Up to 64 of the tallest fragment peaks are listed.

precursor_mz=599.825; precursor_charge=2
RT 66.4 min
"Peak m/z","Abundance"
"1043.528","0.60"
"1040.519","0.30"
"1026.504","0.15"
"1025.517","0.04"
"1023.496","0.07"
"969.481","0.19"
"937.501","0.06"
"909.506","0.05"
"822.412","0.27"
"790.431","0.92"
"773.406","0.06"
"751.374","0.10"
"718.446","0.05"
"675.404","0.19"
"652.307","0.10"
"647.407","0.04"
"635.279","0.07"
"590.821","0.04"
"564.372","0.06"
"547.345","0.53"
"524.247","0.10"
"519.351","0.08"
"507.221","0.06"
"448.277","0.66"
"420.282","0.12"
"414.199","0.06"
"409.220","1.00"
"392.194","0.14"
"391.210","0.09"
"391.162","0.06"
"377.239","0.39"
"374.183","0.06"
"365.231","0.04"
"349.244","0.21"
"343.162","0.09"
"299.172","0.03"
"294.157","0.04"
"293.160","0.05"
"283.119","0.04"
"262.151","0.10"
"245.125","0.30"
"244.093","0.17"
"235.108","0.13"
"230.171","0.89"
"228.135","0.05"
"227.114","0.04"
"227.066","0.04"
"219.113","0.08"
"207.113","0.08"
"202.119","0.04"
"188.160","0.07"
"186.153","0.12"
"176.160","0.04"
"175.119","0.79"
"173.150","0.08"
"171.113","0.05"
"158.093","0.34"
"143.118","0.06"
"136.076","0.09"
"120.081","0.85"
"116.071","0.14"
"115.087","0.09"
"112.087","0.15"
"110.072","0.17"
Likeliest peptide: [+229.1629]-FAVQDFSR
Est. probability: 0.99
Mods: a TMT 6/10/11-plex tag on the N-terminus
Formula: C52[13C]4H84N13[15N]O15
Monoisotopic mass: 1197.6345 Da
Backbone bonds with an ion: 7 of 7
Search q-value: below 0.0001
Source protein: LD25575p (P58IPK, Q9VHA8)
Taxon: Drosophila melanogaster
Precursor neutral mass: 1197.635 Da
Fragment ions: 409.220 y3 | 790.431 b5 | 230.171 cleaved tag | 120.081 immonium F | 175.119 y1 | 448.277 b2 | 547.345 b3 | 377.239 b1 | 158.093 y1-NH3 | 245.125 y2-NH3 | 822.412 y7 | 349.244 a1 | 675.404 b4 | 244.093 QD internal | 112.087 immonium R-NH3 | 392.194 y3-NH3 | 235.108 FS internal | 420.282 a2 | 262.151 y2 | 524.247 y4 | 751.374 y6 | 652.307 y5 | 391.210 y3-H2O | 343.162 VQD internal | 207.113 FS-CO internal | 519.351 a3 | 635.279 y5-NH3 | 773.406 b5-NH3 | 414.199 AVQD internal | 507.221 y4-NH3 | 391.162 QDF internal | 143.118 AV-CO internal | 937.501 b6 | 171.113 AV internal | 228.135 VQ internal | 909.506 a6 | 590.821 p-H2O^2 | 647.407 a4 | 299.172 AVQ internal

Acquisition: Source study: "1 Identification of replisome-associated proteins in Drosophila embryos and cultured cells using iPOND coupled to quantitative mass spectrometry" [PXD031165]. Sample source (organism): Drosophila melanogaster. Recorded for this sample: extract: iPOND streptavidin pull-down of EdU-labelled nascent chromatin; multiplexed conditions: EdU pulse and thymidine chase replicates. enzyme=trypsin. Fragmentation mode: HCD.